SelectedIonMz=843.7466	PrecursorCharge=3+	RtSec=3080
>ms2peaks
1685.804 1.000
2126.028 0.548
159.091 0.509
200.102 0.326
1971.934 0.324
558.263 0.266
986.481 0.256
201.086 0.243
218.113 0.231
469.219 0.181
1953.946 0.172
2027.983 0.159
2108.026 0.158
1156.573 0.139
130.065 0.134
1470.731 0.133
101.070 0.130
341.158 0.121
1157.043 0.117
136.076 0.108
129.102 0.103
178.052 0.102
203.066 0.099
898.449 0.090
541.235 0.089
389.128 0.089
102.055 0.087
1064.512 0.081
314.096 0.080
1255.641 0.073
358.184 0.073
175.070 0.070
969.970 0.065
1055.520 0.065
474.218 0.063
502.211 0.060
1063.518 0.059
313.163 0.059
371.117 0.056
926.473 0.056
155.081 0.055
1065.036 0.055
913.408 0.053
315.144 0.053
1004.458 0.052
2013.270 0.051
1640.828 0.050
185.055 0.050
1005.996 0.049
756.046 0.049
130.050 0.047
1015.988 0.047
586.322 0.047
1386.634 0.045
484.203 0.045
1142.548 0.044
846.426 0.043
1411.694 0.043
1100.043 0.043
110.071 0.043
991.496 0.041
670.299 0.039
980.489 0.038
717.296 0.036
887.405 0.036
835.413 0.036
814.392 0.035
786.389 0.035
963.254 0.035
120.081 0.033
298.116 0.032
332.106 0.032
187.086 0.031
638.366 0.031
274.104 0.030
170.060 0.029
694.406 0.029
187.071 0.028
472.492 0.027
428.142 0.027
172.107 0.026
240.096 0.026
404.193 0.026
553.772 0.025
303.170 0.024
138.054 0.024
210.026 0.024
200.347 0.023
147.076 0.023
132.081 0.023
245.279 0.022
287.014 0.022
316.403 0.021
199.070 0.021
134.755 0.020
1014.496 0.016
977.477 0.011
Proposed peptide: DSEGLSQGLVDREKGLSAEPGWQA [0.99]
Protein match: Chromogranin-A (CHGA, P10645)
Position in protein: 202-225
Residues the ladder does not order: D1-S2, S6-Q7, G8-L9, D11-E13, K14-G15, L16-E19, P20-G21, Q23-A24
Fragment matches: 101.070 is Q immonium, 102.055 is E immonium, 155.081 is internal PG, 159.091 is W immonium, 175.070 is a2, 185.055 is b2-H2O, 187.071 is internal EG, 200.102 is y2-H2O, 201.086 is y2-NH3, 203.066 is b2, 218.113 is y2, 274.104 is internal SEG, 314.096 is b3-H2O, 315.144 is internal WQ, 332.106 is b3, 341.158 is internal PGW, 371.117 is b4-H2O, 389.128 is b4, 404.193 is y3, 469.219 is internal PGWQ, 474.218 is a5, 484.203 is b5-H2O, 502.211 is b5, 541.235 is y5-NH3, 558.263 is y5, 717.296 is b7, 786.389 is b15++, 887.405 is b9, 898.449 is y17-NH3++, 977.477 is b19-H2O++, 986.481 is b10, 1005.996 is y19-NH3++, 1014.496 is y19++, 1063.518 is b21++, 1156.573 is b22++, 1386.634 is b13, 1411.694 is y13-NH3, 1953.946 is b19-H2O, 1971.934 is b19, 2027.983 is y19, 2108.026 is b21-H2O, 2126.028 is b21

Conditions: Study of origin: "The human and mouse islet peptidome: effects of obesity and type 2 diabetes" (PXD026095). Species in the dataset: Homo sapiens and Mus musculus. Peptides analyzed as is, no protease digest. The spectra were recorded on Q Exactive.